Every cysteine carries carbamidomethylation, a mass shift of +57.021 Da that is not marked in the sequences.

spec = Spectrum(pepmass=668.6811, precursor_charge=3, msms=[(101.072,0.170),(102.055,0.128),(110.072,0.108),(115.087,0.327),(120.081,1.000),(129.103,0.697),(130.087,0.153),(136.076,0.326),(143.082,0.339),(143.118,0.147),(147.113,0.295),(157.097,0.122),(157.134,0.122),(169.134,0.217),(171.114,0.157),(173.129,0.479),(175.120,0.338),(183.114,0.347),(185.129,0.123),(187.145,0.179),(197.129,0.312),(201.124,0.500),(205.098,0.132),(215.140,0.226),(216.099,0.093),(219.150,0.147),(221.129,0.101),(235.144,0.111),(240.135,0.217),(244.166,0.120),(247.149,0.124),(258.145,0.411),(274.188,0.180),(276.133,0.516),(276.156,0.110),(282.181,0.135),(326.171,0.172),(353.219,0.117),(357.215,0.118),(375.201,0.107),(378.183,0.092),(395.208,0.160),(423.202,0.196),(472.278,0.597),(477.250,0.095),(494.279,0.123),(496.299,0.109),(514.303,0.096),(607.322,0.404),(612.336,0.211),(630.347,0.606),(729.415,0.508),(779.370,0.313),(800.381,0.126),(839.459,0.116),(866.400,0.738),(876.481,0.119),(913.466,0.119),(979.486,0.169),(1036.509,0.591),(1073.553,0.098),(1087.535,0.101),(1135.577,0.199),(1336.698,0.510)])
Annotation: y1 147.113, y2 276.156, y4 472.278, y6 630.347, y7 729.415, y8 876.481, b2 143.082, b8 800.381, b9 913.466, y1-H2O 129.103, y1-NH3 130.087, y2-H2O 258.145, y3-H2O 357.215, y6-H2O 612.336, a2 115.087, PVE internal 326.171, imm(E) 102.055, imm(F) 120.081
Likeliest peptide: AAVGEEKDINTFVGTPVEK [secure]
Mods: none
Formula: C88H142N22O31
Calculated monoisotopic mass: 2003.0211 Da
Precursor mass error: +0.2 ppm
Backbone bonds with an ion: 9 of 18
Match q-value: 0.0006
From protein: Proliferation marker protein Ki-67 (MKI67, P46013)
Taxon: Homo sapiens

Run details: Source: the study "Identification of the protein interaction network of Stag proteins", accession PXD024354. The sample was prepared from Homo sapiens. The sample: strain: HCT116 RAD21-mAID-mClover OsTIR1; material: chromatin-bound protein immunoprecipitate. Proteins were digested with trypsin. Note that the instrument was Q Exactive. Fragment m/z values are singly charged equivalents where a charge could be assigned, and as recorded otherwise.